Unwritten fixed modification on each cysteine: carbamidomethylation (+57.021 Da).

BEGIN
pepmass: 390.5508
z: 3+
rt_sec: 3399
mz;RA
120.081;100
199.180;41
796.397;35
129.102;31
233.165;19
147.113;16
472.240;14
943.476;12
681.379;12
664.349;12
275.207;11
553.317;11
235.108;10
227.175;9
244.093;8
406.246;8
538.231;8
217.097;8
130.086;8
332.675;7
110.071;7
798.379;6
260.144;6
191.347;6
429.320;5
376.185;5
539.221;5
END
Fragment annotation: 120.08: imm(F), 199.18: a2, 796.40: y6, 129.10: y1-18, 147.11: y1, 472.24: y7^2, 943.48: y7, 681.38: y5, 664.35: y5-17, 275.21: y2, 553.32: y4, 227.18: b2, 244.09: DQ internal, 406.25: y3, 538.23: FDQF internal, 130.09: y1-17, 332.68: y5-17^2, 260.14: MK internal, 376.19: LFD internal
What it could be:
#1 LLFDQFMKK, confident
Mods: none | Error: -0.8 ppm | Cleavages seen: 7 of 8 | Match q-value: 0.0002 | Neutral mass: 1168.631 Da | Residues the ladder does not order: none

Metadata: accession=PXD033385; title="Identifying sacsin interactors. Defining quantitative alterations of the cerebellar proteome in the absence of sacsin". Species in the dataset: Homo sapiens and Mus musculus. Sample conditions: strain: C57BL/6; material: cerebellum; genotype: Sacs knockout; extract: whole tissue lysate (8 M urea); method: Orbitrap Exploris 480. The protein sample was treated with trypsin for digestion. Fragment ions were generated by HCD.